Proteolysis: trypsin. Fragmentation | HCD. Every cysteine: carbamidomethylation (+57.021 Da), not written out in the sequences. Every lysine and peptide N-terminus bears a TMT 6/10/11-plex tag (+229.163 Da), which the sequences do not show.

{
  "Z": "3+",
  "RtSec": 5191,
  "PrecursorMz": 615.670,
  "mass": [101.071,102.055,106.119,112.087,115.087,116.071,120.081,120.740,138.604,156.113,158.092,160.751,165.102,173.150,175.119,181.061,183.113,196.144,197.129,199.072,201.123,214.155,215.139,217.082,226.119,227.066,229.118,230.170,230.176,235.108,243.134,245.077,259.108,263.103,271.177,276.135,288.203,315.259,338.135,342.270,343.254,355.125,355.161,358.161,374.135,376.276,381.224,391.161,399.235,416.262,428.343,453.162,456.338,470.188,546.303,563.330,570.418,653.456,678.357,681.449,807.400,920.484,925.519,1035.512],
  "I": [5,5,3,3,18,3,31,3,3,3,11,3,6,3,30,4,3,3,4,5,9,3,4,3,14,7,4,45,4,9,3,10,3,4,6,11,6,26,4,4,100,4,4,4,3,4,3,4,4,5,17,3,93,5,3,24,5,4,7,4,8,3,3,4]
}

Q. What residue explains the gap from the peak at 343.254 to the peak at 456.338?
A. Delta = 113.084; match: leucine or isoleucine (L/I) (residue mass 113.084).

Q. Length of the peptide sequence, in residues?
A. Number of residues: 13.

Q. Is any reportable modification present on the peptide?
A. Negative.

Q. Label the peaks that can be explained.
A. 175.119 -> y1 +R, 288.203 -> y2 +I, 416.262 -> y3 +Q, 563.330 -> y4 +F, 678.357 -> y5 +D, 807.400 -> y6 +E, 920.484 -> y7 +L, 1035.512 -> y8 +D, 343.254 -> b1 +L, 456.338 -> b2 +I, 681.449 -> b4 +PQ, 925.519 -> b6 +ED, 158.092 -> y1-NH3, 271.177 -> y2-NH3, 399.235 -> y3-NH3, 546.303 -> y4-NH3, 315.259 -> a1, 428.343 -> a2, 653.456 -> a4, 201.123 -> internal-DL-CO, 215.139 -> internal-LE-CO, 217.082 -> internal-ED-CO, 226.119 -> internal-PQ, 227.066 -> internal-ED-H2O, 229.118 -> internal-DL, 235.108 -> internal-DF-CO, 243.134 -> internal-LE, 245.077 -> internal-ED, 263.103 -> internal-DF, 276.135 -> internal-FQ, 355.161 -> internal-PQE, 358.161 -> internal-EDL, 391.161 -> internal-DFQ, 470.188 -> internal-PQED, 101.071 -> imm Q, 102.055 -> imm E, 112.087 -> imm R-NH3, 120.081 -> imm F, 230.170 -> intact tag

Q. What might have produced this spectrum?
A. LIPQEDLEDFQIR
Confidence in the match: 0.99
Alternatives: none in contention

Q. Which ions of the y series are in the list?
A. y1, y2, y3, y4, y5, y6, y7 and y8.

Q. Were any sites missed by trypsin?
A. Missed cleavages: none.

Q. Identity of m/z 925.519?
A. The ion b6 gives the peak at m/z 925.519; it corresponds to the first 6 residues (LIPQED), charge 1+.